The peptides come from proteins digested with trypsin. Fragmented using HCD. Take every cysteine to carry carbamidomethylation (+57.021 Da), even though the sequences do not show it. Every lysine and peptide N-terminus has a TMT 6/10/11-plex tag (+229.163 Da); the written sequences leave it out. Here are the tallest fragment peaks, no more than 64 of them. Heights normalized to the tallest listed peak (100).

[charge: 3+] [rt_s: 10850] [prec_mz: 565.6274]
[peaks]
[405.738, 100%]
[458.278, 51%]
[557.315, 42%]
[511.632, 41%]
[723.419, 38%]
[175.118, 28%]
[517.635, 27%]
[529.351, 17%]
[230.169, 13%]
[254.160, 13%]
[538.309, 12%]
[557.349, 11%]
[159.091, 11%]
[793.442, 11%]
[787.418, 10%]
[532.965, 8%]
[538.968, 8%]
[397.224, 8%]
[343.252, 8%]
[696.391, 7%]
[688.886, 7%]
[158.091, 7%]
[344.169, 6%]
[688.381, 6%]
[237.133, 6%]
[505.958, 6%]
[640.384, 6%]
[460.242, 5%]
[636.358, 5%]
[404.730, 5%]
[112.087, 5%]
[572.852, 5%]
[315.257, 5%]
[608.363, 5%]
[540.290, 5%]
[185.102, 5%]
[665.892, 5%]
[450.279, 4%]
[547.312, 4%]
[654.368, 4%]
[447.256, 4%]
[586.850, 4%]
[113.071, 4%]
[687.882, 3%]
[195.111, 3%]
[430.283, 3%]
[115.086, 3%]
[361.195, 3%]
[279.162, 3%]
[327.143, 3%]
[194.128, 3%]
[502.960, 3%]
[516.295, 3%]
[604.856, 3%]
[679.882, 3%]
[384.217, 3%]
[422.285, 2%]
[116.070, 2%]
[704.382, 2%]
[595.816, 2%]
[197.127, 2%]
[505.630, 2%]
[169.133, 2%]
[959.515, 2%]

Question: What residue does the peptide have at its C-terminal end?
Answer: That is arginine (R).

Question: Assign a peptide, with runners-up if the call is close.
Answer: LDVM[Oxidation]T[Phospho]PRPVWR (99%)

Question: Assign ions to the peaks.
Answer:
  405.738 y6++
  458.278 b2
  557.315 y4
  175.118 y1
  529.351 a3
  230.169 cleaved tag
  254.160 int. PR
  557.349 b3
  159.091 Imm-W
  793.442 y6-NH3
  787.418 b5-H3PO4
  532.965 p-H3PO4+++
  397.224 y6-NH3++
  343.252 b1
  696.391 y5-NH3
  158.091 y1-NH3
  344.169 y2-NH3
  640.384 b4-CH4SO
  636.358 int. PRPVW
  112.087 Imm-R-NH3
  315.257 a1
  540.290 y4-NH3
  450.279 int. PRPV
  447.256 y7-H3PO4++
  430.283 a2
  361.195 y2
  279.162 y4++
  704.382 b4
  197.127 int. PV
  169.133 int. PV-CO